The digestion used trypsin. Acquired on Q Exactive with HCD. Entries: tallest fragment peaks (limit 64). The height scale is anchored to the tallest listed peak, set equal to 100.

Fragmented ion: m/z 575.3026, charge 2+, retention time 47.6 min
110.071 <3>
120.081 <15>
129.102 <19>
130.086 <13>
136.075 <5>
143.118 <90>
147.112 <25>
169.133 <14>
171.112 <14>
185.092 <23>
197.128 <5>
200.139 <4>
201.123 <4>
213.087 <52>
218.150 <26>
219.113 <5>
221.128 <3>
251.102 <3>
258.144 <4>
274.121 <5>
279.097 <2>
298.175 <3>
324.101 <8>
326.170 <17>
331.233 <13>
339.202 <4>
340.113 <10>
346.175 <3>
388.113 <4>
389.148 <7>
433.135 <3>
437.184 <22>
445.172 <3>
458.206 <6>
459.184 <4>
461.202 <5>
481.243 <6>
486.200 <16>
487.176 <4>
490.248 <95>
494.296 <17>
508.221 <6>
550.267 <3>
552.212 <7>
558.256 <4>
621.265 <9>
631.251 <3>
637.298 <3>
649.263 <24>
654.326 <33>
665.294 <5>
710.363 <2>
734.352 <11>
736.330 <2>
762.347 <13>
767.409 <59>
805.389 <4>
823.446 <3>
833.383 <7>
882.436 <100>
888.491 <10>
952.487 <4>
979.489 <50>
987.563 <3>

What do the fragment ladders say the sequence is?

The precursor ion at m/z 575.3026 carries charge 2+, so its neutral mass is 1148.591 Da.

y series | from C-terminus | start H2O + H+ (19.018):
y1 147.112: +128.094 = K
y2 218.150: +71.038 = A
y3 331.233: +113.083 = L/I
y4 494.296: +163.063 = Y
y5 654.326: +160.030 = C(+57.02)
y6 767.409: +113.083 = L/I
y7 882.436: +115.027 = D
y8 979.489: +97.053 = P
From the last y ion to the intact peptide (MH+): 170.11 = maybe A + V, or G + L/I; order not shown

Putting the steps together: <170.11>PDLC[Carbamidomethyl]YLAK. This is not a full sequence. Read L as L or I.

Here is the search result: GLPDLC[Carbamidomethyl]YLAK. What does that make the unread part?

170.11 Da is GL, whose residues add up to 170.106.
Whole peptide: calculated 1148.590 Da, measured 1148.591.

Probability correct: 0.99
Fragment matches: 129.102 (y1-H2O), 130.086 (y1-NH3), 136.075 (immonium Y), 143.118 (a2), 147.112 (y1), 171.112 (b2), 185.092 (int PD-CO), 200.139 (y2-H2O), 201.123 (y2-NH3), 213.087 (int PD), 218.150 (y2), 274.121 (int LC[Carbamidomethyl]), 324.101 (int C[Carbamidomethyl]Y), 326.170 (int LPD), 331.233 (y3), 389.148 (int DLC[Carbamidomethyl]), 437.184 (int LC[Carbamidomethyl]Y), 481.243 (y8-H2O²⁺), 486.200 (int PDLC[Carbamidomethyl]), 490.248 (y8²⁺), 494.296 (y4), 508.221 (int C[Carbamidomethyl]YLA), 550.267 (int LC[Carbamidomethyl]YL), 552.212 (int DLC[Carbamidomethyl]Y), 637.298 (y5-NH3), 649.263 (int PDLC[Carbamidomethyl]Y), 654.326 (y5), 762.347 (int PDLC[Carbamidomethyl]YL), 767.409 (y6), 882.436 (y7), 979.489 (y8)